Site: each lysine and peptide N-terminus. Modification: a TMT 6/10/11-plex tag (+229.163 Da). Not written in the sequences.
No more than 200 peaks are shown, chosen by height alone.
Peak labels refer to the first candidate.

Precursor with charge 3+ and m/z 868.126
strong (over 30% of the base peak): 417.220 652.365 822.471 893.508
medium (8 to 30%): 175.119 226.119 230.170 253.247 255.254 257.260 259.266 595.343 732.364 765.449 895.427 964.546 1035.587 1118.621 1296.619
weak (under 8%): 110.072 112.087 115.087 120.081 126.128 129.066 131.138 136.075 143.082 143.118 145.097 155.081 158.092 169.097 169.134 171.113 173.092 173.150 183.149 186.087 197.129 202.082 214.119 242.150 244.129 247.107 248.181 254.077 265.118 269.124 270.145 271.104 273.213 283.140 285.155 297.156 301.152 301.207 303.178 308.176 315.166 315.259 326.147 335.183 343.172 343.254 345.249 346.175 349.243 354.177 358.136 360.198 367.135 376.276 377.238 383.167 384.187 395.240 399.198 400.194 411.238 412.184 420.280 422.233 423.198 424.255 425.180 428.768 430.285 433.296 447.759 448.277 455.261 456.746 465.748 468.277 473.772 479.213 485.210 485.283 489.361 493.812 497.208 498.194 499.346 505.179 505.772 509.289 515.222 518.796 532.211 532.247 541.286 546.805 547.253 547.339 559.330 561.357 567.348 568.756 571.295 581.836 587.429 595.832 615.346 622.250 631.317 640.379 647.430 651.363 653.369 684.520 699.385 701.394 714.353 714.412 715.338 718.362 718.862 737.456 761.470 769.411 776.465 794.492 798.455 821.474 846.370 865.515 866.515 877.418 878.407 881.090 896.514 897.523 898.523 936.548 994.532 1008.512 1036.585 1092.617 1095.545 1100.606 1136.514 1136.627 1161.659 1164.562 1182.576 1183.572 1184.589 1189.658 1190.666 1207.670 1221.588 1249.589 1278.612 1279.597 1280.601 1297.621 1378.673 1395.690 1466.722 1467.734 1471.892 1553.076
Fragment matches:
175.12 y1
303.18 y2
360.20 y3
417.22 y4
532.25 y5
631.32 y6
732.36 y7
895.43 y8
1008.51 y9
1095.55 y10
1182.58 y11
1296.62 y12
1395.69 y13
1466.72 y14
377.24 b1
448.28 b2
595.34 b3
652.37 b4
765.45 b5
822.47 b6
893.51 b7
964.55 b8
1035.59 b9
1136.63 b10
1207.67 b11
158.09 y1-NH3
343.17 y3-NH3
400.19 y4-NH3
515.22 y5-NH3
714.35 y7-H2O
715.34 y7-NH3
877.42 y8-H2O
878.41 y8-NH3
1164.56 y11-H2O
1278.61 y12-H2O
1279.60 y12-NH3
1118.62 b10-H2O
1189.66 b11-H2O
349.24 a1
420.28 a2
567.35 a3
737.46 a5
865.52 a7
936.55 a8
115.09 AA-CO internal
129.07 GA internal
143.08 AA internal
143.12 GL-CO internal
145.10 AT-CO internal
155.08 AT-H2O internal
171.11 GL internal
173.09 AT internal
186.09 GQ internal
202.08 NS internal
214.12 VN internal
226.12 AAT-H2O internal
242.15 LGA internal
244.13 AAT internal
247.11 YT-H2O internal
265.12 YT internal
283.14 VNS-H2O internal
285.16 AVN internal
301.15 VNS internal
315.17 AAAT internal
358.14 DGGQ internal
479.21 YTVD internal
112.09 imm. R-NH3
120.08 imm. F
136.08 imm. Y
230.17 cleaved tag
126.13 tag reporter
131.14 tag reporter
653.37 b4 13C
866.52 a7 13C
1036.59 b9 13C
1183.57 y11 13C
1190.67 b11-H2O 13C
1280.60 y12-NH3 13C
1297.62 y12 13C
1467.73 y14 13C
Best hit: FAFGLGAAATAVNSSLYTVDGGQR 99%
Modifications: only the fixed ones
Elemental formula: C113[13C]4H181N30[15N]O36
Bonds covered: 23 of 23
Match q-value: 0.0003
Order not shown by the fragments: none

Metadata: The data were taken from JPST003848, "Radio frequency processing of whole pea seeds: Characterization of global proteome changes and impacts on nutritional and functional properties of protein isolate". The origin of the sample is Lathyrus oleraceus subsp. oleraceus. Sample details: material: seed protein isolate. Proteolysis: trypsin. MS used: Q Exactive.